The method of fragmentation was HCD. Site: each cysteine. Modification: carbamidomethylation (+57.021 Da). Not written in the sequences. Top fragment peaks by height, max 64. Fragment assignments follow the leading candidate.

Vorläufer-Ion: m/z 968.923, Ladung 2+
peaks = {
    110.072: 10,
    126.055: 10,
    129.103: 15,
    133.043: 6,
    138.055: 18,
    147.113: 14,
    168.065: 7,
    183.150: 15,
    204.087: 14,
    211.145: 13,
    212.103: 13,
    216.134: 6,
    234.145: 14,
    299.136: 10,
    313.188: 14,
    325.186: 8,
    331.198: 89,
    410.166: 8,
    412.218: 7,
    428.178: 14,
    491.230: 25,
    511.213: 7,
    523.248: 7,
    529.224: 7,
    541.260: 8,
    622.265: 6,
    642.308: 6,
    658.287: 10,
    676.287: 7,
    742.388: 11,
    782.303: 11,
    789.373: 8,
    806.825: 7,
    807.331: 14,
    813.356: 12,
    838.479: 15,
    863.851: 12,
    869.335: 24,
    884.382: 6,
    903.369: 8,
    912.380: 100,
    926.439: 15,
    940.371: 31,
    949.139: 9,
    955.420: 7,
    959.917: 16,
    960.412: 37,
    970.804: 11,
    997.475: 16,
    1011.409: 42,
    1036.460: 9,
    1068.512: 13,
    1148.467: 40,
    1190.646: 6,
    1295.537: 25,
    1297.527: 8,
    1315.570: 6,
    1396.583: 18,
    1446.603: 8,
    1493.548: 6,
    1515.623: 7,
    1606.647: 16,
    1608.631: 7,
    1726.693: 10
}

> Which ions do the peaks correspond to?
110.072 -> immonium H, 129.103 -> y1-H2O, 133.043 -> immonium C(cam), 147.113 -> y1, 183.150 -> a2, 211.145 -> b2, 212.103 -> internal-PN, 216.134 -> y2-H2O, 234.145 -> y2, 299.136 -> internal-PNS, 313.188 -> y3-H2O, 325.186 -> b3, 331.198 -> y3, 412.218 -> b4, 428.178 -> internal-PNSE, 491.230 -> y4, 523.248 -> b5-H2O, 529.224 -> internal-PNSET, 541.260 -> b5, 622.265 -> y5, 642.308 -> b6, 658.287 -> b12++, 782.303 -> y6, 789.373 -> b7, 806.825 -> y14++, 807.331 -> y14++ 13C, 863.851 -> y15++, 869.335 -> y7, 903.369 -> y16-H2O++, 912.380 -> y16++, 926.439 -> b8, 940.371 -> y8, 959.917 -> precursor-H2O++, 960.412 -> precursor-NH3++, 997.475 -> b9, 1011.409 -> y9, 1068.512 -> b10, 1148.467 -> y10, 1295.537 -> y11, 1315.570 -> b12, 1396.583 -> y12, 1446.603 -> b13, 1606.647 -> b14, 1726.693 -> y15

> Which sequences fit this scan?
IPNSETFHAASCMCPSK
Conf.: 99%

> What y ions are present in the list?
y1, y2, y3, y4, y5, y6, y7, y8, y9, y10, y11, y12, y14, y15 and y16.

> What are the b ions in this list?
b2, b3, b4, b5, b6, b7, b8, b9, b10, b12, b13 and b14.

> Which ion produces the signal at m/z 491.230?
The peak at m/z 491.230 is assigned to y4, which represents the last 4 residues (CPSK), charge 1+.